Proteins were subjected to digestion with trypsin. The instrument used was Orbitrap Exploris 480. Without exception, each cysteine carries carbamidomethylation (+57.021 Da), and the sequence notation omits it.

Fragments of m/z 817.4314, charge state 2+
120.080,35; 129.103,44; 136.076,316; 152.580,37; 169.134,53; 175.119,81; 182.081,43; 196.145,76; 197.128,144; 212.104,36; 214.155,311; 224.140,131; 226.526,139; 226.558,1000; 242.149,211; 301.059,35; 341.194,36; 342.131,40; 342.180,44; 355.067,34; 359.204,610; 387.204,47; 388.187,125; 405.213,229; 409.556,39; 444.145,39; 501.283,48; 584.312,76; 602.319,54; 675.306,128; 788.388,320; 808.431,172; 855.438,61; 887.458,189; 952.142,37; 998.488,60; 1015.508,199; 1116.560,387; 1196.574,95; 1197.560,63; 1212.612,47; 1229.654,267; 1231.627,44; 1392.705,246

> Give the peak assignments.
{"y1 +R": 175.12, "y3 +PS": 359.20, "y6 +NSD": 675.31, "y7 +L": 788.39, "y8 +V": 887.46, "y9 +Q": 1015.51, "y10 +T": 1116.56, "y11 +L": 1229.65, "y12 +Y": 1392.71, "b2 +QL": 242.15, "b3 +Y": 405.21, "y3-H2O": 341.19, "y3-NH3": 342.18, "y9-NH3": 998.49, "y11-NH3": 1212.61, "b2-H2O": 224.14, "b3-H2O": 387.20, "b3-NH3": 388.19, "b5-NH3": 602.32, "a2": 214.16, "p-H2O++": 808.43, "imm Y": 136.08}

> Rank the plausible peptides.
QLYLTQVLNSDPSR, near certain, 99%

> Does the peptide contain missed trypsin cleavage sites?
The peptide contains none.

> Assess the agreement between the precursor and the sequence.
Since the calculated m/z is 817.4308, the error works out to +0.7 ppm.

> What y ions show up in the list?
y1, y3, y6, y7, y8, y9, y10, y11 and y12.